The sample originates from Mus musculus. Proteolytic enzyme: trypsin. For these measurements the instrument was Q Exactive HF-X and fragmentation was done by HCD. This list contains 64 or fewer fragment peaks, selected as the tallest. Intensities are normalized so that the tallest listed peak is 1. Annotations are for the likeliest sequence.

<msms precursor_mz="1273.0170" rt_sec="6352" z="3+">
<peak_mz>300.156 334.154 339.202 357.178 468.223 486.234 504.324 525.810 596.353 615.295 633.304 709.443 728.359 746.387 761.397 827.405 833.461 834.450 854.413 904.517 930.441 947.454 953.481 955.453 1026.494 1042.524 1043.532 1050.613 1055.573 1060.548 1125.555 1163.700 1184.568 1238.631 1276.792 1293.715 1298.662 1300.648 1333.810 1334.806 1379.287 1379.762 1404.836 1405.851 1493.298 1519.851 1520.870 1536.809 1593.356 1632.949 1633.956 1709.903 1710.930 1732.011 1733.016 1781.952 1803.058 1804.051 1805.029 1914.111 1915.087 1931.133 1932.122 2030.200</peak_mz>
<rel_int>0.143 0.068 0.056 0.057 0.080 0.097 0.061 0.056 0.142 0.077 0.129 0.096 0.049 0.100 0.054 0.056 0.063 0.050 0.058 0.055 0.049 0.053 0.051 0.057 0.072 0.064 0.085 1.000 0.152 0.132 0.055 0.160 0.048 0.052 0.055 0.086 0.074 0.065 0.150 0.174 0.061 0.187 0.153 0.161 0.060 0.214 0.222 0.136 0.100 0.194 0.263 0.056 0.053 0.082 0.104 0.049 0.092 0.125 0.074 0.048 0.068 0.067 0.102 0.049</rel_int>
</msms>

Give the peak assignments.
- 596.353: y5
- 709.443: y6 +I
- 1050.613: y9 +PMI
- 525.810: y9^2+
- 1163.700: y10 +I
- 1276.792: y11 +L
- 1333.810: y12 +G
- 1404.836: y13 +A
- 1519.851: y14 +D
- 1632.949: y15 +I
- 1732.011: y16 +V
- 1803.058: y17 +A
- 1931.133: y18 +Q
- 2030.200: y19 +V
- 300.156: b3 +EAV
- 486.234: b4 +W
- 633.304: b5 +F
- 746.387: b6 +L
- 947.454: b8 +SN
- 1060.548: b9 +I
- 1914.111: y18-NH3
- 468.223: b4-H2O
- 615.295: b5-H2O
- 930.441: b8-NH3
- 1042.524: b9-H2O
- 1043.532: b9-NH3
- 334.154: internal-WF
- 357.178: internal-IDAG
- 1334.806: y12 M+1
- 1405.851: y13 M+1
- 1633.956: y15 M+1
- 1733.016: y16 M+1
- 1804.051: y17 M+1
- 1932.122: y18 M+1

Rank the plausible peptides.
#1 EAVWFLSNITAGNQQQVQAVIDAGLIPMIIHQLAK - 0.99

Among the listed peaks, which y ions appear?
y5, y6, y9, y10, y11, y12, y13, y14, y15, y16, y17, y18 and y19.

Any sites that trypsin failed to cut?
Count: 0.